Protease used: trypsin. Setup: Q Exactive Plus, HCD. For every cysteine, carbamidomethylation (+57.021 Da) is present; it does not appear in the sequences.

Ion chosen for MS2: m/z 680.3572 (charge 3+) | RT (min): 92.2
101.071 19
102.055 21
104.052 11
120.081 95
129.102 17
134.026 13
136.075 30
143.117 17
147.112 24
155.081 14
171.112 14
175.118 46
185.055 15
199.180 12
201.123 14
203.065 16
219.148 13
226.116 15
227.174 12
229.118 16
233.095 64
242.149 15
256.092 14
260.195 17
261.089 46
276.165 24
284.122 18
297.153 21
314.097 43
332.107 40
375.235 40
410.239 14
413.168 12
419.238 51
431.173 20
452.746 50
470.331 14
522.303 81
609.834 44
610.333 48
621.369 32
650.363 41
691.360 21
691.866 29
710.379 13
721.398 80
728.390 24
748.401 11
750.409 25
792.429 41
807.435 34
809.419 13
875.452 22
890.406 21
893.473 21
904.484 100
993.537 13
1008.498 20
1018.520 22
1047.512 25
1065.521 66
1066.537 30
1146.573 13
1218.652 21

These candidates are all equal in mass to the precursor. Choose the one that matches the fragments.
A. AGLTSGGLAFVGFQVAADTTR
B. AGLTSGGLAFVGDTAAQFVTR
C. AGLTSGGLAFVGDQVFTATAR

B, peptide AGLTSGGLAFVGDTAAQFVTR. The matched b and y ions number 9 for A, 16 for B and 10 for C.

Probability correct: 99%
Assigned peaks: 101.07 a2+; 120.08 F immonium; 175.12 y1+; 242.15 b3+; 276.17 y2+; 375.24 y3+; 522.30 y4+; 650.36 y5+; 691.87 y13++; 710.38 b9-H2O+; 721.40 y6+; 728.39 b9+; 748.40 y14++; 792.43 y7+; 875.45 b10+; 893.47 y8+; 1008.50 y9+; 1047.51 y10-H2O+; 1065.52 y10+; 1146.57 b13+